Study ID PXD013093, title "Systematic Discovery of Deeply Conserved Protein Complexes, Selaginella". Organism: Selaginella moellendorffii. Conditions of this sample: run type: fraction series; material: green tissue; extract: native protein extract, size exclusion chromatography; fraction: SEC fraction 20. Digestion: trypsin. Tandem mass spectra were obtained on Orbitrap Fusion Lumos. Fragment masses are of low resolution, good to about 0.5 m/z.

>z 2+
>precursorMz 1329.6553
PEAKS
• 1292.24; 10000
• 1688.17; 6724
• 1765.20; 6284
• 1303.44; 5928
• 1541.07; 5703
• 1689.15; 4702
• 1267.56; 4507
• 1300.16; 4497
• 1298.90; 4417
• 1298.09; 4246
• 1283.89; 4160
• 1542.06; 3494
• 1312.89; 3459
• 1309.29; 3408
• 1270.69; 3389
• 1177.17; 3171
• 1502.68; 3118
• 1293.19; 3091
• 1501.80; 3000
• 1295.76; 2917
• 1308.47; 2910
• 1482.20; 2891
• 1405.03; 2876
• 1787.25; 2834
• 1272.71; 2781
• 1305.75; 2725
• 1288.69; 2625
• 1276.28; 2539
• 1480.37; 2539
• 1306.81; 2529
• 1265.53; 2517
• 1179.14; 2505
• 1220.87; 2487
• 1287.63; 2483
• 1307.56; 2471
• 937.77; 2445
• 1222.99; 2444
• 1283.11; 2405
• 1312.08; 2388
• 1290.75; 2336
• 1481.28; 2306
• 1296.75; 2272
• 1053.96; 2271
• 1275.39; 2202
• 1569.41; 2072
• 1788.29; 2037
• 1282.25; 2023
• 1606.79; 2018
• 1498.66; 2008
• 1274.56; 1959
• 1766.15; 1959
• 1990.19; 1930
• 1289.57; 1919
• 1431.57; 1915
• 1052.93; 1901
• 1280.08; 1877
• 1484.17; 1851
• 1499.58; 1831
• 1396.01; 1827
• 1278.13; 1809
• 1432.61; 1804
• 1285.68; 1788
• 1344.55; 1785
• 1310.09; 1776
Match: GTAVNVQAMVFGNM(ox)GLDSGTGVLFTR, fairly high
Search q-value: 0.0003
Order taken from the database: G1-M9, N13-M14, G15-L16, S18-R26
What each peak is: y9 937.77 | y10 1052.93 | y12 1222.99 | y14 1484.17 | y15 1541.07 | y15 isotope 1542.06 | y16 1688.17 | y16 isotope 1689.15 | y17 1787.25 | y17 isotope 1788.29